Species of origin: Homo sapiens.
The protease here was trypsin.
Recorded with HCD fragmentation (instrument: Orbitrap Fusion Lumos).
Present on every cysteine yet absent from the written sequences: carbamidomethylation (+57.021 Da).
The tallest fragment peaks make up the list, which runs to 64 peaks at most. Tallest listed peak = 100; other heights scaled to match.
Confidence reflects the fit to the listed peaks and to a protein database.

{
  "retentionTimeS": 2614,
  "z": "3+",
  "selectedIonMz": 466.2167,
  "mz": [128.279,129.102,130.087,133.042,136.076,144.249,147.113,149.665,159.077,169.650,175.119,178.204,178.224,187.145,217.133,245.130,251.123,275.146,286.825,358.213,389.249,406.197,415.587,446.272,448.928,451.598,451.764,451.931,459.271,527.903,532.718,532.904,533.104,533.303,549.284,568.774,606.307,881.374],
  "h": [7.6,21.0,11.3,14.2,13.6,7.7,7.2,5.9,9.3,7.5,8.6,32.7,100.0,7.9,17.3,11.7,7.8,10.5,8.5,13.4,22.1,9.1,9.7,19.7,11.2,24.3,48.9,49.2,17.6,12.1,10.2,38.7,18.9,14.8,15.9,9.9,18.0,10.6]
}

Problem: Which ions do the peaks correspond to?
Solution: y1 = 147.113; y2 = 389.249; y3 = 446.272; y4 = 606.307; b2 = 245.130; b3 = 358.213; y1-H2O = 129.102; y1-NH3 = 130.087; a2 = 217.133; imm. C(cam) = 133.042

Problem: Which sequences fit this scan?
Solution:
1) FPLTCDGCGK[GG]K 98%